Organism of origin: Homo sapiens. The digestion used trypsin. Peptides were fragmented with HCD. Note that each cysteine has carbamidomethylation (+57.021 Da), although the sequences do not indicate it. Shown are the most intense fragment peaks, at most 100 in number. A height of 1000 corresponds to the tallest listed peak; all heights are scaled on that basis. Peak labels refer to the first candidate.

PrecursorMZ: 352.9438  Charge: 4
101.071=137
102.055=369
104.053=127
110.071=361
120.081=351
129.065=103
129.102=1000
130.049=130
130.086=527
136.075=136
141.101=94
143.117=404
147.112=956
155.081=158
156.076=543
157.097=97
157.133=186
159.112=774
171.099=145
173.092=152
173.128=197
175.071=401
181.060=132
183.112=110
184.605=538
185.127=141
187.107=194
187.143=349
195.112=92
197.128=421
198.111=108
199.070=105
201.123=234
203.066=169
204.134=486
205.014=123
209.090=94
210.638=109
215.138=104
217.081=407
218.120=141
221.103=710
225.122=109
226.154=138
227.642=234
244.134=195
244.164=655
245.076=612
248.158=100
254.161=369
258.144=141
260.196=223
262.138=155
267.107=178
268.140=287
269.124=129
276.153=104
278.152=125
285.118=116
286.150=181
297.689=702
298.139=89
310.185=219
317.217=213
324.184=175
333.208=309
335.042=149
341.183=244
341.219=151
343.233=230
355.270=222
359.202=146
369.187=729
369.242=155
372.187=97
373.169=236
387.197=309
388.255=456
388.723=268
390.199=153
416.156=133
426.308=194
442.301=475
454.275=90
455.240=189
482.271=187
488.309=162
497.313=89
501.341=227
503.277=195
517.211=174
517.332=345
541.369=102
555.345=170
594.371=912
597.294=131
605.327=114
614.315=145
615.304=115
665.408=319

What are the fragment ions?
y1 (147.11), y2 (244.16), y3 (341.22), y4 (497.31), y5 (594.37), y5^2 (297.69), y6 (665.41), y6^2 (333.21), y8^2 (455.24), b2 (286.15), b3 (387.20), b5 (615.30), y1-H2O (129.10), y1-NH3 (130.09), y2-H2O (226.15), y7-H2O^2 (388.72), y9-NH3^2 (503.28), b2-H2O (268.14), b2-NH3 (269.12), b3-H2O (369.19), b4-H2O (482.27), b5-H2O (597.29), a1 (102.06), a3 (359.20), int EAP (298.14)

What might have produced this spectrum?
ERTLDEAPRPPK (0.99)

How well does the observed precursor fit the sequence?
Theory gives m/z 352.9440; the error is then -0.7 ppm.

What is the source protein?
Misshapen-like kinase 1 (MINK1, Q8N4C8), residues 807 to 818.

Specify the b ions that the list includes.
b2, b3 and b5.

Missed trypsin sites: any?
Cleavage was missed after R2, for a total of 1.